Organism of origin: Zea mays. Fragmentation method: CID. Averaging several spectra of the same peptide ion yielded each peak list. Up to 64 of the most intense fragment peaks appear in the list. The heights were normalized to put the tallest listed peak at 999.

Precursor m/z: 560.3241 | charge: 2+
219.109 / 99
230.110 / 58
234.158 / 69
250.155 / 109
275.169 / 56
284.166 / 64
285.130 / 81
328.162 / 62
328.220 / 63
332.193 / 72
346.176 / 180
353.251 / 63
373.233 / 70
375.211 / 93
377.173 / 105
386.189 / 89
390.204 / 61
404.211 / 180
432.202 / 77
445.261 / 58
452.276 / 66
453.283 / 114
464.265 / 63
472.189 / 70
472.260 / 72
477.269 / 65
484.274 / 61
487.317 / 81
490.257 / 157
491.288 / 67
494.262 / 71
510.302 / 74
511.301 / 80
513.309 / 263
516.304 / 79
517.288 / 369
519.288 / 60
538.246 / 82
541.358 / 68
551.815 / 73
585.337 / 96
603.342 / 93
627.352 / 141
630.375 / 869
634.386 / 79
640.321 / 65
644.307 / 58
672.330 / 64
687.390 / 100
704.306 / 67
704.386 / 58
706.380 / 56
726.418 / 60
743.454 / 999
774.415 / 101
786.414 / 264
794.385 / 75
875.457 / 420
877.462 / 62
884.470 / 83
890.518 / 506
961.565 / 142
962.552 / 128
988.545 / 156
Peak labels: 275.17 [y2 +QK]; 404.21 [y3 +E]; 517.29 [y4 +L]; 630.38 [y5 +I]; 743.45 [y6 +L]; 890.52 [y7 +F]; 961.57 [y8 +A]; 230.11 [b3 +SAA]; 377.17 [b4 +F]; 490.26 [b5 +L]; 603.34 [b6 +I]; 386.19 [y3-18]; 726.42 [y6-17]; 472.26 [b5-18]; 585.34 [b6-18]; 551.82 [p-17^2+]; 219.11 [internal-AF]; 332.19 [internal-AFL]; 484.27 [internal-ILEQ]; 487.32 [internal-FLIL]
Suggested sequence: SAAFLILEQK, 0.99
Mods: none
Intensity explained: 50%
Bond coverage: 7 of 9
Residues the ladder does not order: S1-A2, Q9-K10